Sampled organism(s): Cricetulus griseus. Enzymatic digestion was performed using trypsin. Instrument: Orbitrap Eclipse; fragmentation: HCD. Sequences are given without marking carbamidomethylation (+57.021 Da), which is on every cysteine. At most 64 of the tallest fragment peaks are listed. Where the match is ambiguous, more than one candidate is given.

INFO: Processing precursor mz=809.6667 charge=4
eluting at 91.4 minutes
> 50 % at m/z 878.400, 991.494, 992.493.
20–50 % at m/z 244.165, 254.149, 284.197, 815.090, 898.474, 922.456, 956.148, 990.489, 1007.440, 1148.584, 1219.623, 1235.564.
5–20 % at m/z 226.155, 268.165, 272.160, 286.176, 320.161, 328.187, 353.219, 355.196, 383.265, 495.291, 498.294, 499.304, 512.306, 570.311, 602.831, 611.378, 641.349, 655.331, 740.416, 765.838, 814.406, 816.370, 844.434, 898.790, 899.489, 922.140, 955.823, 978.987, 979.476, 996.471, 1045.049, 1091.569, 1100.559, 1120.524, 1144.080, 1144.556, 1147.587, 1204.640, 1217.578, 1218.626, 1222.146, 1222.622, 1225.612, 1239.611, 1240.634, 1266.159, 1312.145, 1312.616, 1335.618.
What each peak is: y2 244.165 | y8 898.474 | y11 1239.611 | y18²⁺ 1045.049 | y22²⁺ 1222.146 | y22³⁺ 815.090 | y25³⁺ 922.140 | y26³⁺ 955.823 | b3 272.160 | b12 1147.587 | y2-H2O 226.155 | y9-NH3 996.471 | b3-H2O 254.149 | b4-H2O 353.219 | internal PLG 268.165 | internal KPE 355.196 | internal PSLLED 655.331
Peptide: GITVTAYSPLGSPNRPWAKPEDPSLLEDPK, 90%
PTMs: none; Precursor error: -5.7 ppm; Matched intensity: 24%; Backbone bonds with an ion: 8 of 29; Stretches of unproven order: G1-T3, A6-S8, P9-S12, P13-K19, P20-D22, P23-D28, P29-K30
Likely co-fragmented peptide: AVLVDLEPGTM[Oxidation]DSVR, 2+, precursor 809.41. Ions: b3 284.197 | b4 383.265 | b5 498.294 | b6 611.378 | b7 740.416 | y8 878.400 | y9 1007.440 | y10 1120.524 | y11 1235.564